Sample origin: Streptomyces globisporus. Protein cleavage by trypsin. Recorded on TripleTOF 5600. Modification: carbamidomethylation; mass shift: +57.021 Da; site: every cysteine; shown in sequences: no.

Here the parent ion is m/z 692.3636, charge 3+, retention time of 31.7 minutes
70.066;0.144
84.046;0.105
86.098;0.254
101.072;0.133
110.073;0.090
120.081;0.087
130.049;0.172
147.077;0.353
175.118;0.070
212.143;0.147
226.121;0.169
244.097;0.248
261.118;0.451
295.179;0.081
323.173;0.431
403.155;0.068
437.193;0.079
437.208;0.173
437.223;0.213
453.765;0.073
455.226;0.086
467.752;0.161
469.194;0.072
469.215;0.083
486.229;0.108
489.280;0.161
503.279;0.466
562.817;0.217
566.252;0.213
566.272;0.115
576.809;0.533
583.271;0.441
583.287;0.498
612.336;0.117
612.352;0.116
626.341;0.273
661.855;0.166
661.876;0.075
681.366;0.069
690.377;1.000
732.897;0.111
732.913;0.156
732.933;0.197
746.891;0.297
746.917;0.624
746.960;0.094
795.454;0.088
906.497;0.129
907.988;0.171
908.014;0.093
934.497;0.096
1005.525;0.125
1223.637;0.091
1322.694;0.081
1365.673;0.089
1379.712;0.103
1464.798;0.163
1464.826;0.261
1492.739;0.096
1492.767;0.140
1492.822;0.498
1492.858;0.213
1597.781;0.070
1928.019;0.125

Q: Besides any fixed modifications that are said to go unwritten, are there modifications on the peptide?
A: Modifications to report: none.

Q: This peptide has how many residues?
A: Number of residues: 19.

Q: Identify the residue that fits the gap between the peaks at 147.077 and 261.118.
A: The gap amounts to 114.041; the matching residue is asparagine (N) at residue mass 114.043.

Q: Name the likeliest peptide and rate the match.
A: LGLIERDHAFVAGLPPQNQ (confidence 0.90)

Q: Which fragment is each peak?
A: 147.077 (y1), 261.118 (y2), 486.229 (y4), 583.287 (y5), 934.497 (b8), 467.752 (b8 2+), 503.279 (b9 2+), 576.809 (b10 2+), 626.341 (b11 2+), 661.855 (b12 2+), 690.377 (b13 2+), 1492.822 (b14), 746.917 (b14 2+), 795.454 (b15 2+), 907.988 (b17 2+), 130.049 (y1-NH3), 244.097 (y2-NH3), 566.252 (y5-NH3), 681.366 (b13-H2O 2+), 1464.826 (a14), 323.173 (internal PPQ), 70.066 (immonium P), 86.098 (immonium L/I), 101.072 (immonium Q), 110.073 (immonium H), 120.081 (immonium F)

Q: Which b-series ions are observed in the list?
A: b8, b9, b10, b11, b12, b13, b14, b15 and b17.

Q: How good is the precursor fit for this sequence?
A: Error -13.0 ppm vs. calculated m/z 692.3726.

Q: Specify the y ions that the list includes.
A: y1, y2, y4 and y5.

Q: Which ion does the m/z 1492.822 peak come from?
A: Ion: b14. m/z: 1492.822. Corresponds to the first 14 residues (LGLIERDHAFVAGL), charge 1+.